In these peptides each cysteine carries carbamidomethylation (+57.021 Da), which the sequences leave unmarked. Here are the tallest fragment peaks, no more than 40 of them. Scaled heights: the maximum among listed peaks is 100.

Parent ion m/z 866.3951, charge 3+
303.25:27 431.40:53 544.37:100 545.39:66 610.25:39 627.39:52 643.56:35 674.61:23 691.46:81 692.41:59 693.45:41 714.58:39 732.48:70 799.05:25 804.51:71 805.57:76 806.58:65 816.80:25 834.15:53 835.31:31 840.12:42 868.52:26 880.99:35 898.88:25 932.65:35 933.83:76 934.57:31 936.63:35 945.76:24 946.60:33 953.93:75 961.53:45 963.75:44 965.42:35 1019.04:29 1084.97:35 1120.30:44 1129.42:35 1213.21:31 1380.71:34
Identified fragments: 303.25 [y2 +QR], 431.40 [y3 +Q], 544.37 [y4 +L], 691.46 [y5 +M(ox)], 804.51 [y6 +L], 932.65 [y7 +Q], 953.93 [b16^2], 627.39 [b5-H2O], 674.61 [b11-H2O^2], 945.76 [b16-NH3^2 or b8]
Best hit: EREMVATQQEM(diox)NDAQLM(ox)LQQR (0.40)
Observed mass: 2596.163 Da

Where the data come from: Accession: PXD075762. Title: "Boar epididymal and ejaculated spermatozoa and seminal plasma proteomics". Taxon: Sus scrofa domesticus. Recorded for this sample: strain: Pietrain; material: ejaculated spermatozoa; health: mature fertile; fraction: gel band 16; extract: SDS extraction, SDS-PAGE in-gel tryptic digest. Proteins were digested with trypsin. Tandem mass spectra were obtained on LTQ Orbitrap Velos by means of CID fragmentation. Fragment m/z values are accurate only to about 0.5.